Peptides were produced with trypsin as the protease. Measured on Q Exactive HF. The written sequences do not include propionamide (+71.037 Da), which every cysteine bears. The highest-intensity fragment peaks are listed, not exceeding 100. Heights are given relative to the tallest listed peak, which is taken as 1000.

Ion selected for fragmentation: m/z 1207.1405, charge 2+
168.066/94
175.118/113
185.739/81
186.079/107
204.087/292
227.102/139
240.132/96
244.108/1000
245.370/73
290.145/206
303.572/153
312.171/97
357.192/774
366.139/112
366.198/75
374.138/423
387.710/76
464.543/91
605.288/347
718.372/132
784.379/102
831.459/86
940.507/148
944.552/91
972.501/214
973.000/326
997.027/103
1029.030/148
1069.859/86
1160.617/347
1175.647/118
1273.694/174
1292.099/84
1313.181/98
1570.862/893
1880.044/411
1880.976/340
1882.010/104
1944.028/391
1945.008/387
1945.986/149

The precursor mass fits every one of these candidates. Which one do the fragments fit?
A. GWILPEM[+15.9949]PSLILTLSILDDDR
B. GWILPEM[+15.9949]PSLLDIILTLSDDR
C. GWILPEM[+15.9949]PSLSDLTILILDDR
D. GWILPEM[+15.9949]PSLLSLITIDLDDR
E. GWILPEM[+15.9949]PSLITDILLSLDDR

E - GWILPEM[+15.9949]PSLITDILLSLDDR.

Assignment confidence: 0.99
Peak annotations:
- b2, 244.108
- y14, 1570.862
- b3, 357.192
- int. PEM[+15.9949], 374.138
- y5, 605.288
- y10, 1160.617
- y17++ iso1, 973.000
- y17++, 972.501
- y2, 290.145
- y11, 1273.694
- y18++, 1029.030
- y17-CH4SO++, 940.507
- int. PE, 227.102
- y6, 718.372
- y1, 175.118
- y8, 944.552
- y7, 831.459